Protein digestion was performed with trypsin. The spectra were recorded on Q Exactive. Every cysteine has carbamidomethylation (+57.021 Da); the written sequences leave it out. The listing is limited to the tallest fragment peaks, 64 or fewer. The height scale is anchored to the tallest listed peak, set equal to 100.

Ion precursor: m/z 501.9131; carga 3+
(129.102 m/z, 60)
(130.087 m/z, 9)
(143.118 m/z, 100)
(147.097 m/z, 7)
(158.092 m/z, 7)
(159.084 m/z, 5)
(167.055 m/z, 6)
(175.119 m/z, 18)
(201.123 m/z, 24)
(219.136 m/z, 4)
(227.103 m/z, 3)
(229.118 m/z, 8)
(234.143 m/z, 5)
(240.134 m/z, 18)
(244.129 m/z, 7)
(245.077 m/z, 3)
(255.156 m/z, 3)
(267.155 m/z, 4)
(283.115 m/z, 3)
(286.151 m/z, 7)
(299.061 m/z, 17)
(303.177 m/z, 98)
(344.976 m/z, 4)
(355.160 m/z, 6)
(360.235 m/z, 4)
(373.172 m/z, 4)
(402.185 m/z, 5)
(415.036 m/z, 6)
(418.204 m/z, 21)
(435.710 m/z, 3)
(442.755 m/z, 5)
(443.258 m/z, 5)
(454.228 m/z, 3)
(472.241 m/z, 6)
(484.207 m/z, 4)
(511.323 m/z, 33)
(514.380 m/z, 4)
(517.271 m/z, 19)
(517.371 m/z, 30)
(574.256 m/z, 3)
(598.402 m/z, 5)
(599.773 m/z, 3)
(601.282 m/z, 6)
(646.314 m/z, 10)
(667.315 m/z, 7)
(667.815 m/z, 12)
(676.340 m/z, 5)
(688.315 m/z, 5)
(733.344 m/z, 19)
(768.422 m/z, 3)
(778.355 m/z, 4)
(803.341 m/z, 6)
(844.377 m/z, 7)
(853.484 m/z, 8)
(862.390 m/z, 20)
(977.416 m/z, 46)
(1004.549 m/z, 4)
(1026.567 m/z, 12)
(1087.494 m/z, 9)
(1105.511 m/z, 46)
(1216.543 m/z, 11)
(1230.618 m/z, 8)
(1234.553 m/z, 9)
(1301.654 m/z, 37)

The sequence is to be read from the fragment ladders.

Since the precursor at m/z 501.9131 has charge 3+, its neutral mass is 1502.717 Da.

Reading from the C-terminal end, the y series starts at water plus a proton (19.018):
y1 175.119: +156.101 = R
y2 303.177: +128.058 = Q
y3 418.204: +115.027 = D
y4 517.271: +99.067 = V
y5 646.314: +129.043 = E
y6 733.344: +87.030 = S
y7 862.390: +129.046 = E
y8 977.416: +115.026 = D
y9 1105.511: +128.095 = K
y10 1234.553: +129.042 = E
MH+ exceeds the last y ion by 269.17, corresponding to possibly L/I + R (order not shown)

Partial sequence: <269.17>EKDESEVDQR.

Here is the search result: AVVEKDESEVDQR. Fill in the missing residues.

Gap 269.17 -> AVV (269.174)
Its calculated mass is 1502.721 Da, and the precursor gives 1502.717.

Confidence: confident
Peaks accounted for: 143.118 = a2; 158.092 = y1-NH3; 175.119 = y1; 201.123 = internal VE-CO; 229.118 = internal VE; 244.129 = internal KD; 245.077 = internal DE; 255.156 = b5-H2O^2+; 286.151 = y2-NH3; 303.177 = y2; 355.160 = internal EKD-H2O; 373.172 = internal EKD; 418.204 = y3; 472.241 = internal VEKD; 517.271 = y4; 601.282 = b11^2+; 646.314 = y5; 667.315 = y11^2+; 733.344 = y6; 844.377 = y7-H2O; 862.390 = y7; 977.416 = y8; 1087.494 = y9-H2O; 1105.511 = y9; 1216.543 = y10-H2O; 1234.553 = y10